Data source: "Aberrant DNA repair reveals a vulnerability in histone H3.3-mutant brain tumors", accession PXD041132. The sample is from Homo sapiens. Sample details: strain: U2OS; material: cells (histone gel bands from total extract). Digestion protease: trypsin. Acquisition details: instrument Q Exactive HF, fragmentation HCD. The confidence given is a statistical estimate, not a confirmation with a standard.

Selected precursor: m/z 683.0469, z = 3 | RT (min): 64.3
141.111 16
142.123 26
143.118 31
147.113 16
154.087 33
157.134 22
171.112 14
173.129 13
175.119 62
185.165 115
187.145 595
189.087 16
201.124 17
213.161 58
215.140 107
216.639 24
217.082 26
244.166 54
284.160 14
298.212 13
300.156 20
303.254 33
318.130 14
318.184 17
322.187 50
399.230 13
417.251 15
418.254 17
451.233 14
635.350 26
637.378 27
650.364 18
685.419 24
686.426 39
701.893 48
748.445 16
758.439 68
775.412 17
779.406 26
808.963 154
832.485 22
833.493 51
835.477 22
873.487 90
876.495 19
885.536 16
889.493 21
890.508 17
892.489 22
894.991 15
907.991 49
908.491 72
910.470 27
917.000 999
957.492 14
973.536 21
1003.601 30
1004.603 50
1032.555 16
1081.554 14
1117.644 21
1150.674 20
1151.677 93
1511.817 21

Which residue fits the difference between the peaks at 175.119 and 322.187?
Spacing 147.068 -> phenylalanine (F), residue mass 147.068.

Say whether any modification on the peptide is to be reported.
Yes, report propionylation on K13.

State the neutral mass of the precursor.
2046.119 Da = 3 × (m/z − 1.00728).

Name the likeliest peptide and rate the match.
TISETIERLQQLK(prop)EFR
Conf.: 90%
Competing matches: none

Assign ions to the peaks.
y14^2+ = 917.000, a2 = 187.145, y12^2+ = 808.963, b2 = 215.140, y13^2+ = 873.487, y14-NH3^2+ = 908.491, y11^2+ = 758.439, y1 = 175.119, y2 = 322.187, y14-H2O^2+ = 907.991, y10^2+ = 701.893, y9^2+ = 637.378, y4 = 635.350, SE internal = 217.082, y8 = 1117.644, y15^2+ = 973.536, y6 = 876.495, IS internal = 201.124, y4^2+ = 318.184, y5 = 748.445, SE-CO internal = 189.087, SET internal = 318.130, b3-H2O = 284.160, y3 = 451.233, IS-CO internal = 173.129, LK(prop) internal = 298.212